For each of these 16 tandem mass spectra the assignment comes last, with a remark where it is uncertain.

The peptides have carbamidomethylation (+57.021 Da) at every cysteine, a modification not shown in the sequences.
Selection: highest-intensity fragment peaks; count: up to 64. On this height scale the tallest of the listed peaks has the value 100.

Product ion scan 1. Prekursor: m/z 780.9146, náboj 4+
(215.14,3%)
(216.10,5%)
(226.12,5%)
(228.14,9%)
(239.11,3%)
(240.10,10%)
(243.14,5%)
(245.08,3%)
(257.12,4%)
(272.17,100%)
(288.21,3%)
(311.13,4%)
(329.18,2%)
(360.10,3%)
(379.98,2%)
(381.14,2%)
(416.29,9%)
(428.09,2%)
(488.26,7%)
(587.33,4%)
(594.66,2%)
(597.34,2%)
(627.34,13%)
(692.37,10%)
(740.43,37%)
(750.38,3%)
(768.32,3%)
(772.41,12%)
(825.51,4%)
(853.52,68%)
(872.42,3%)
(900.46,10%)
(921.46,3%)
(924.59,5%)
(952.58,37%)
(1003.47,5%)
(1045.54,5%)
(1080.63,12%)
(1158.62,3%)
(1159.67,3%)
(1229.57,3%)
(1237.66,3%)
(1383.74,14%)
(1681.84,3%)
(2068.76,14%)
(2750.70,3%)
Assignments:
853.52  b7
952.58  b8
740.43  b6
1383.74  y12
627.34  b5
1080.63  b9
692.37  y12^2
416.29  y4
228.14  internal VQ
1045.54  y9
226.12  internal PQ
257.12  internal QQ
360.10  internal DED
1158.62  y10
921.46  y16^2
Ranked matches:
1. LRDIELLVQQAVDEDPQLEKQEDGLVK	0.90
Mods: none

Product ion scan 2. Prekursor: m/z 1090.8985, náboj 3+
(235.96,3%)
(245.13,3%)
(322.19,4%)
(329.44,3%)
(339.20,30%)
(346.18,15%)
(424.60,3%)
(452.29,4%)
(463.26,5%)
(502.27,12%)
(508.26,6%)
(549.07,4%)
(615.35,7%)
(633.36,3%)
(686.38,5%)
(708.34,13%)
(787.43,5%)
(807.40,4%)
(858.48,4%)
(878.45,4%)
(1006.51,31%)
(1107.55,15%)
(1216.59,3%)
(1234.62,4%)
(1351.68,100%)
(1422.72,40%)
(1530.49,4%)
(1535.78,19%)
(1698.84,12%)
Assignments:
1351.68  y12
1422.72  y13
1006.51  y9
339.20  internal PLQ
1535.78  y14
1107.55  y10
346.18  b3-H2O
708.34  y5
502.27  internal PLQY
1698.84  y15
615.35  b6-H2O
508.26  y3
787.43  b8-H2O
463.26  b4
686.38  b7-H2O
807.40  y6
858.48  b9-H2O
1234.62  b13
322.19  y2
878.45  y7
245.13  internal PF
633.36  b6
Ranked matches:
1. YSIVVAATASEAAPLQYIAPFTGAAVAEWFR	0.90
Mods: none

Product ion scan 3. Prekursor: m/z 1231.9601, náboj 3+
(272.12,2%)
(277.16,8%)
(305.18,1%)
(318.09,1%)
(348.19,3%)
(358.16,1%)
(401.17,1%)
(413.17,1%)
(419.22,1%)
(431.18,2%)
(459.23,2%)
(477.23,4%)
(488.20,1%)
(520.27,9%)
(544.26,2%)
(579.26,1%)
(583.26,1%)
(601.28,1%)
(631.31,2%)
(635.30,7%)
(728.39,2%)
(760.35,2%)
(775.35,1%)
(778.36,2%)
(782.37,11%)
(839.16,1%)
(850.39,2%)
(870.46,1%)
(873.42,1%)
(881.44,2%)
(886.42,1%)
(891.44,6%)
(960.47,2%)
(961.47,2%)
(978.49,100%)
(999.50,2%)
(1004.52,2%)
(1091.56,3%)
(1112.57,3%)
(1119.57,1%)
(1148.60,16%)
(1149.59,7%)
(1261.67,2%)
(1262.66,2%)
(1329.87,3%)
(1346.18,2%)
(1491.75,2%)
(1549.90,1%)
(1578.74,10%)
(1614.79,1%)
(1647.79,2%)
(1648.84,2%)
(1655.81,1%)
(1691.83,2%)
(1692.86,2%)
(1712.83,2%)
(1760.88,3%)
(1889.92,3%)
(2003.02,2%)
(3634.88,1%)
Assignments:
978.49  y9
1148.60  y11
782.37  y7
1578.74  y15
520.27  y5
277.16  b2
635.30  y6
891.44  b8
477.23  b4
1760.88  b16
348.19  b3
1091.56  y10
1889.92  b17
431.18  internal EATE
961.47  y9-NH3
1691.83  y16
1261.67  y12
881.44  y8
960.47  y9-H2O
272.12  internal AEA
778.36  b7
760.35  b7-H2O
1004.52  b9
1491.75  y14
459.23  b4-H2O
1647.79  b15
2003.02  b18
631.31  b6-H2O
419.22  y4
318.09  internal SDD
401.17  internal IDGD
1119.57  b10
305.18  y3
873.42  b8-H2O
Ranked matches:
1. YLAEATELIDGDLKDIEILSDDLGIPVFDTNTGK	0.99
Mods: none

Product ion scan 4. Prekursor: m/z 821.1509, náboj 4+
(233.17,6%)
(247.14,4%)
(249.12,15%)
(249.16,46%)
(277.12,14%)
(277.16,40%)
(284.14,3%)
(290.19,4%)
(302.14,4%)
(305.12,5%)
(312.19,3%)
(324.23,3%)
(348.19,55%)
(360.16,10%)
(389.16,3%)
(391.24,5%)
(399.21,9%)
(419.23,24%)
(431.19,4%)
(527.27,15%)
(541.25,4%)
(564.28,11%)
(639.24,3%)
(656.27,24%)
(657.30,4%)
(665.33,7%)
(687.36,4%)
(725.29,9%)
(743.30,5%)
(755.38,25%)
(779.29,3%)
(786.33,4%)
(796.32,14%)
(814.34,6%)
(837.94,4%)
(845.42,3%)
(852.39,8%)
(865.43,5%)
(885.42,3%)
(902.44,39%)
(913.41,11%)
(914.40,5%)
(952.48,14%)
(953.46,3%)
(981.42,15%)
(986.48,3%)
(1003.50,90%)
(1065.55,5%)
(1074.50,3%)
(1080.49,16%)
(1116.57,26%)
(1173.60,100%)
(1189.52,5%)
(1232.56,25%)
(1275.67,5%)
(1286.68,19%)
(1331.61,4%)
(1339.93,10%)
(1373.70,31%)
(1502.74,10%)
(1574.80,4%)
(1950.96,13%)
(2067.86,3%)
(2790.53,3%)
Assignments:
1173.60  y10
1003.50  y8
348.19  b3
249.16  a2
277.16  b2
902.44  y7
1373.70  y12
1116.57  y9
1232.56  b13
755.38  y6
419.23  b4
1286.68  y11
527.27  y4
249.12  internal TF
277.12  internal FE
1950.96  y17
1502.74  y13
399.21  y3
391.24  a4
247.14  internal VF
1331.61  b14
302.14  internal ETA
687.36  y12^2
837.94  y15^2
1074.50  b11
986.48  y8-NH3
389.16  internal TAES
845.42  b9
885.42  y7-NH3
Ranked matches:
1. YIAAPGGSQNDSAVFETAESLGITFVEQSHR	0.99
Mods: none

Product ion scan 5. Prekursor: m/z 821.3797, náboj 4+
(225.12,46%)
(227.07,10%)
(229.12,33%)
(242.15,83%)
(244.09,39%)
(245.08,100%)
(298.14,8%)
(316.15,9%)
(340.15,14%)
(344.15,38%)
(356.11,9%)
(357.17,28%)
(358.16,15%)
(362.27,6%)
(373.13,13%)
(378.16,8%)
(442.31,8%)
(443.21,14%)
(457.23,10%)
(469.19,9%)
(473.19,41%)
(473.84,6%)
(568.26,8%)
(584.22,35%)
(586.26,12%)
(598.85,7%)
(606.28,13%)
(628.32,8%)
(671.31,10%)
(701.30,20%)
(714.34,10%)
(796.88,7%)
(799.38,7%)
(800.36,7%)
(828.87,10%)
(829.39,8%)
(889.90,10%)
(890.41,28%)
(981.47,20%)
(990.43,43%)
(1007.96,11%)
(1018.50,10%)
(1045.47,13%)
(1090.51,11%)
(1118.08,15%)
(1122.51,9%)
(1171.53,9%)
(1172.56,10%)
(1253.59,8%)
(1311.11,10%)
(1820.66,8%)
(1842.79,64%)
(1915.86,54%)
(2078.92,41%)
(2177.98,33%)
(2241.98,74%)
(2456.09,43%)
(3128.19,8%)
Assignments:
242.15  b2
2241.98  y18
1842.79  y15
1915.86  y16-CH4SO
225.12  b2-NH3
2456.09  y20
990.43  y16^2
2078.92  y17
473.19  internal DELD
344.15  internal DLD
2177.98  y18-CH4SO
357.17  b3
340.15  b3-NH3
443.21  internal DLDV
373.13  internal QDE
1045.47  y8
671.31  y5
828.87  y13^2
457.23  internal LDLD
714.34  b6
469.19  b4-NH3
378.16  internal DVY
799.38  y6
Ranked matches:
1. IQDELDLDVYVHGEPERNDM(+15.99)VQYFGER	0.90
Mods: oxidation on M20

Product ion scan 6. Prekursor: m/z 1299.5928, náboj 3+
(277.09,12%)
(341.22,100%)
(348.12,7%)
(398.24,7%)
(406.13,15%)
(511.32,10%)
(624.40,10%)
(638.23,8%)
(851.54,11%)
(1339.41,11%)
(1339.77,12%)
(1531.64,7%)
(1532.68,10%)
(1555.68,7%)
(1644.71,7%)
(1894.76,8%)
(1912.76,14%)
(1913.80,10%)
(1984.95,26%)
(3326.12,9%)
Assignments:
341.22  b3
1984.95  b18
1912.76  y19
851.54  b8
624.40  b6
511.32  b5
1894.76  y19-H2O
638.23  y5
398.24  internal VQIG
348.12  internal AM(+15.99)E
Ranked matches:
1. LVQIGLNIEEDDSKTEEAPATAATTTETGDSAM(+15.99)EEVD	0.60
2. other	0.40

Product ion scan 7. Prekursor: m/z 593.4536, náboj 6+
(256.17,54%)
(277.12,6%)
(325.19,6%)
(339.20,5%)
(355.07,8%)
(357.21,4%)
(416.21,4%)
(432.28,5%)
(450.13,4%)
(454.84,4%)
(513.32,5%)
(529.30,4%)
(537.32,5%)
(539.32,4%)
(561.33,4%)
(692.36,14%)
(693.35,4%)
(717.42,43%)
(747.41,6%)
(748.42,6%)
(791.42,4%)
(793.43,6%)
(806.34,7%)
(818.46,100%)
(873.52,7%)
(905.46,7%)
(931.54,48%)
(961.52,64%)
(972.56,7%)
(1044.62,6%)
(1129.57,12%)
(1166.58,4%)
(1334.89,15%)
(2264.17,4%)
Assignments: nothing assigned
Ranked matches: unknown

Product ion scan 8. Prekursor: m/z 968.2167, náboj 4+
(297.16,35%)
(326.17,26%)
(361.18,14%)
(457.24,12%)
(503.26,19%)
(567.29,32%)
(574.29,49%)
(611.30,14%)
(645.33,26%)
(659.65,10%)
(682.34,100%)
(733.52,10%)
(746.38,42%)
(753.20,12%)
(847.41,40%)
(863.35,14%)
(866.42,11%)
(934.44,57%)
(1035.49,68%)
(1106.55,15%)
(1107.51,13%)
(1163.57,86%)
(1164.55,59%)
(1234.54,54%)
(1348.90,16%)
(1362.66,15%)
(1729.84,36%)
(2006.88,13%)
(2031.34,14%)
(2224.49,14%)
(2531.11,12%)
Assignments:
1163.57  y13
1035.49  y11
934.44  y10
574.29  y6
746.38  y8
847.41  y9
1729.84  y19
297.16  internal APQ
567.29  internal PQAAQA
645.33  y7
503.26  y5
1106.55  y12
1362.66  y15
863.35  b7
361.18  y3
Ranked matches:
1. FADDDWLAANDLLPEVNGLAPQAAQAGATSTTAAAADAR	0.90
Mods: none

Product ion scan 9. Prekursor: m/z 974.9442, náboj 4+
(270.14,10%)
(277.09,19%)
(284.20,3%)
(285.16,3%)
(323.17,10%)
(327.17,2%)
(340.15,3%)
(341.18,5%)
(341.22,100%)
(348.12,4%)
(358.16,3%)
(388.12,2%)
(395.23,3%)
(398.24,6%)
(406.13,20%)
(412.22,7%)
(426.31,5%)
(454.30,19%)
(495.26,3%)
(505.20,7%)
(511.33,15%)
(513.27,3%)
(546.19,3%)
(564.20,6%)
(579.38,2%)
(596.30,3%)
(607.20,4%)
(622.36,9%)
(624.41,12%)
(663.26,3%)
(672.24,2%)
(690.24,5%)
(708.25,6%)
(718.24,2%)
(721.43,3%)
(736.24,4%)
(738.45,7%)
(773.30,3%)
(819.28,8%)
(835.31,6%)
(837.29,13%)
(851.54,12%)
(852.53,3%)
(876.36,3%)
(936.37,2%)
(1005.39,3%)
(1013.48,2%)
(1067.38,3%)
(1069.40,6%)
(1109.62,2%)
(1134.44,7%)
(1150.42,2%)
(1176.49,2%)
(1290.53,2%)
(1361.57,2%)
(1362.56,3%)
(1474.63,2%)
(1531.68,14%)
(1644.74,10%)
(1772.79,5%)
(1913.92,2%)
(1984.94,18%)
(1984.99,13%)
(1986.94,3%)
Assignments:
341.22  b3
406.13  internal M(+15.99)EE
277.09  internal M(+15.99)E
454.30  b4
511.33  b5
1984.99  b18
851.54  b8
624.41  b6
270.14  internal PAT
505.20  internal M(+15.99)EEV
412.22  internal PATAA
738.45  b7
1134.44  y11-CH4SO
398.24  internal VQIG
1069.40  y10
426.31  a4
341.18  internal APAT
348.12  internal AM(+15.99)E
285.16  internal GLN
284.20  internal IGL
513.27  internal PATAAT
358.16  internal EEV
721.43  b7-NH3
340.15  internal EEV-H2O
388.12  internal M(+15.99)EE-H2O
1913.92  b17
1109.62  b10
Ranked matches:
1. LVQIGLNIEEDDSKTEEAPATAATTTETGDSAM(+15.99)EEVD	0.90
Mods: oxidation on M33

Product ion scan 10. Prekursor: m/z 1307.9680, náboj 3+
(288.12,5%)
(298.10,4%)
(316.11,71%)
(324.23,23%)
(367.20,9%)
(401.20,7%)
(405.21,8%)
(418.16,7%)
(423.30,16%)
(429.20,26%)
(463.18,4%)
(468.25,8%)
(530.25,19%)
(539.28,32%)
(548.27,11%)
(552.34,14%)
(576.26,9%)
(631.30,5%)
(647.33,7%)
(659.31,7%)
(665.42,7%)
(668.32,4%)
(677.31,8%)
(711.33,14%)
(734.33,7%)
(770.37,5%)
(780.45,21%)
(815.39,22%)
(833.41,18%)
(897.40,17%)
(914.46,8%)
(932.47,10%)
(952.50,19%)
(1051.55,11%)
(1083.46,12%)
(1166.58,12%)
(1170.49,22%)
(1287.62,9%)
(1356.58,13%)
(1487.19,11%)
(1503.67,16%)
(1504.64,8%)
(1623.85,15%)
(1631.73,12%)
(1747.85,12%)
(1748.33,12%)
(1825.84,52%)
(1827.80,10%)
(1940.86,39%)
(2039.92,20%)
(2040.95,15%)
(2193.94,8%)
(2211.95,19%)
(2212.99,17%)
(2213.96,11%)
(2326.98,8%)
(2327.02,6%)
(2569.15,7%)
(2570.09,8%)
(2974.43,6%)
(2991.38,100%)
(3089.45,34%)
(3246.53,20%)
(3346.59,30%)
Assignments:
316.11  b3
1825.84  y18
3089.45  y30
539.28  y5
3346.59  y33
429.20  b4
324.23  internal PIL
1170.49  y12
815.39  b8-H2O
833.41  b8
897.40  y9
423.30  internal VPIL
1503.67  y15
552.34  internal PILVE
711.33  y7
1356.58  y14
1631.73  y16
1083.46  y11
548.27  a5
1487.19  y29-NH3^2
932.47  b9
367.20  y3
576.26  b5
914.46  b9-H2O
405.21  internal FTGV
468.25  y4
677.31  b6
2193.94  y22-NH3
401.20  a4
734.33  b7
659.31  b6-H2O
665.42  internal PILVEL
288.12  a3
298.10  b3-H2O
Ranked matches:
1. GEELFTGVVPILVELDGDVNGHKFSVSGEGEGDATYGK	0.90
Mods: none

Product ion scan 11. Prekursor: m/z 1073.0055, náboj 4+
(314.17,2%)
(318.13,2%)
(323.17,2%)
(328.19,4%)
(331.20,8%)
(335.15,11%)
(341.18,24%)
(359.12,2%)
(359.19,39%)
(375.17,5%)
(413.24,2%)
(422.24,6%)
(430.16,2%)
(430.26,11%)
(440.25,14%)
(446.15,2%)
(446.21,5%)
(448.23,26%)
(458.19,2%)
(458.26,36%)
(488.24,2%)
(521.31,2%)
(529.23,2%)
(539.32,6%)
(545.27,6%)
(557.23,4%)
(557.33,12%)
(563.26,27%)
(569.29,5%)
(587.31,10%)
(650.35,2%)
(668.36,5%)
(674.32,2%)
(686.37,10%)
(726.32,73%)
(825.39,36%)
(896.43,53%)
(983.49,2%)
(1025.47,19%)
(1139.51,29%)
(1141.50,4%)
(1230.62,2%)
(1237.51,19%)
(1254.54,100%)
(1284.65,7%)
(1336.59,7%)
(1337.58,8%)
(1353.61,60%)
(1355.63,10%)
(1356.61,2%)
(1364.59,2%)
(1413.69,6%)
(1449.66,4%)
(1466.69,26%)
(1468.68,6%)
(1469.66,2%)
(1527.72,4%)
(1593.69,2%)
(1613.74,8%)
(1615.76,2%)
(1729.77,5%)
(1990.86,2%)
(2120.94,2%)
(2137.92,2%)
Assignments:
1254.54  y10
726.32  y5
1353.61  y11
896.43  y7
359.19  b4
825.39  y6
458.26  b5
1139.51  y9
563.26  y4
448.23  y3
1466.69  y12
341.18  b4-H2O
1025.47  y8
1237.51  y10-NH3
440.25  b5-H2O
557.33  b6
335.15  y2
430.26  a5
686.37  b7
331.20  a4
1336.59  y11-NH3
539.32  b6-H2O
545.27  internal PYNAV
668.36  b7-H2O
446.21  internal PYNA
375.17  internal PYN
1449.66  y12-NH3
328.19  internal VVE
359.12  internal DNE
318.13  y2-NH3
458.19  internal VDNE
430.16  internal DNEA
Ranked matches:
1. VSTAVVEPYNAVLSTHSTIENSDCTFLVDNEAVYDICR	0.90
Mods: only the fixed ones

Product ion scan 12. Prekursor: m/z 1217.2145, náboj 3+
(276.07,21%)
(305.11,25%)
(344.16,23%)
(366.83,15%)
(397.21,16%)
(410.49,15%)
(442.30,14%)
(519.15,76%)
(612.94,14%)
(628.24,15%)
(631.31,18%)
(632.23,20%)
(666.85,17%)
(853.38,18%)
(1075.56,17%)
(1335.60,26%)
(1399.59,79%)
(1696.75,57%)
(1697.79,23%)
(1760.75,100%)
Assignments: nothing assigned
Ranked matches: not identified

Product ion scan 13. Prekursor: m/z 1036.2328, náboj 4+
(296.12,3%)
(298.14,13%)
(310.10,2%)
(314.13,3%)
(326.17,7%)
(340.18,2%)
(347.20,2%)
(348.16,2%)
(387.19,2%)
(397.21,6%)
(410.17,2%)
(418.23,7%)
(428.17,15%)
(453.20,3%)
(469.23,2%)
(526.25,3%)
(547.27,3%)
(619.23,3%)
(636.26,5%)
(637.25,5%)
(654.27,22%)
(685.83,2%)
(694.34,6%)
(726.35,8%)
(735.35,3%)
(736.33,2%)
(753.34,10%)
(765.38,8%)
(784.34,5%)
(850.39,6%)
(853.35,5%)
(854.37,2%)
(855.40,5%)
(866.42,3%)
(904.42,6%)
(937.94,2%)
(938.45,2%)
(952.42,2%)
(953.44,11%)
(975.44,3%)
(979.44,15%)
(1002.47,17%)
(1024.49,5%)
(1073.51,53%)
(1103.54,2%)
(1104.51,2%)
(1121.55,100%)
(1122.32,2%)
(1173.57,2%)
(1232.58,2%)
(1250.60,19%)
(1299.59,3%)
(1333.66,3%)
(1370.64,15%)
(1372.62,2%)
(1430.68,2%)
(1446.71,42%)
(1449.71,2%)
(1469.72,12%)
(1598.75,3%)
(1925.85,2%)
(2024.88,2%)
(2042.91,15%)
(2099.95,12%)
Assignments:
1121.55  y11
1073.51  b9
1446.71  y14
654.27  internal PEPESN
1250.60  y12
1002.47  b8
428.17  internal PESN
1370.64  b12
2042.91  b18
298.14  b5-H2O^2
1469.72  b13
2099.95  y20
953.44  y9
726.35  b6
765.38  y7
326.17  internal VPE
418.23  y4
397.21  internal PEAV
694.34  y6
1024.49  y10
855.40  b7
1299.59  b11
526.25  internal PEAVE
1598.75  b14
314.13  internal PES
453.20  internal PEPE
866.42  y8
296.12  internal PES-H2O
547.27  y5
735.35  b13^2
1232.58  y12-H2O
685.83  b12^2
348.16  internal EFA
387.19  b3
340.18  internal PEI
1103.54  y11-H2O
347.20  y3
469.23  internal EPEI
1104.51  y11-NH3
1925.85  b17-H2O
Ranked matches:
1. KEEPEIEFAPEAVEEESVPEPESNPVEPASTAFEAAEK	0.99
Mods: none

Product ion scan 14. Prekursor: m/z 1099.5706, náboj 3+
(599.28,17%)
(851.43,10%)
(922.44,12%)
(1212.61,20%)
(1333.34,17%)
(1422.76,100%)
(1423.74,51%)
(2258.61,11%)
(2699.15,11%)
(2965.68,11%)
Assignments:
1422.76  y25^2
1423.74  b26^2
Ranked matches:
1. MSFSREASLSMVSRPPLTAPPFVEDLYIR	0.30
2. other	0.70

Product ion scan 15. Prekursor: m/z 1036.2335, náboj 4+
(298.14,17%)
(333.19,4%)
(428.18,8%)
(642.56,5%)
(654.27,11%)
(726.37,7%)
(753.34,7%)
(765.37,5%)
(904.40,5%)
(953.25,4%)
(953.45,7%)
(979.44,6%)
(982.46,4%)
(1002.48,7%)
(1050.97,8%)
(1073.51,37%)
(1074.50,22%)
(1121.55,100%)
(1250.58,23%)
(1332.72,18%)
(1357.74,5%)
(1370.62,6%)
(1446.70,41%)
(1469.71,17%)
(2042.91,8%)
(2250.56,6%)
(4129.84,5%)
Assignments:
1121.55  y11
1446.70  y14
1073.51  b9
1250.58  y12
1469.71  b13
298.14  b5-H2O^2
654.27  internal PEPESN
428.18  internal PESN
2042.91  b18
953.45  y9
726.37  b6
1002.48  b8
1370.62  b12
765.37  y7
Ranked matches:
1. KEEPEIEFAPEAVEEESVPEPESNPVEPASTAFEAAEK	0.90
Mods: none

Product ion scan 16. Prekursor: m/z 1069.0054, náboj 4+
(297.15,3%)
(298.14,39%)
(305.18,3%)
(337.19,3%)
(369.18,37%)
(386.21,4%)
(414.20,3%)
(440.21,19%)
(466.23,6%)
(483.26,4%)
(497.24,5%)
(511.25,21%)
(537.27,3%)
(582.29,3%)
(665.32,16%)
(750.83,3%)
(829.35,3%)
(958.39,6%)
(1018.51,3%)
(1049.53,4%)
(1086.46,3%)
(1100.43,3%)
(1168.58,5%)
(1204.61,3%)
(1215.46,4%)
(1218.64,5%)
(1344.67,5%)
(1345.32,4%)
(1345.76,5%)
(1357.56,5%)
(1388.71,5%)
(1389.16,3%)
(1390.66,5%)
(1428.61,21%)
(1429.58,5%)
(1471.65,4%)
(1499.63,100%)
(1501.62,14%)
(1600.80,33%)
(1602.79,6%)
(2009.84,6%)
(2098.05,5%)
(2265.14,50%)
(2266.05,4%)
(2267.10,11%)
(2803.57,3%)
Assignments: nothing assigned
Ranked matches: not identified

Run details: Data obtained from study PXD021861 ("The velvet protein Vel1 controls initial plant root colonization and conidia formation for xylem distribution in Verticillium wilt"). The sample was prepared from Verticillium dahliae JR2. Mycelium grown 72 h in potato dextrose medium; lysate GFP-Trap pull-down, glycine elution, chloroform-methanol precipitation, RapiGest, trypsin digestion, StageTip cleanup; nanoLC on PepMap C18 50 cm column, Q Exactive HF, HCD, label-free quantification. Peptides were produced with trypsin as the protease. Source instrument: Q Exactive HF. Fragments with a clear isotope pattern were recalculated as singly charged ions.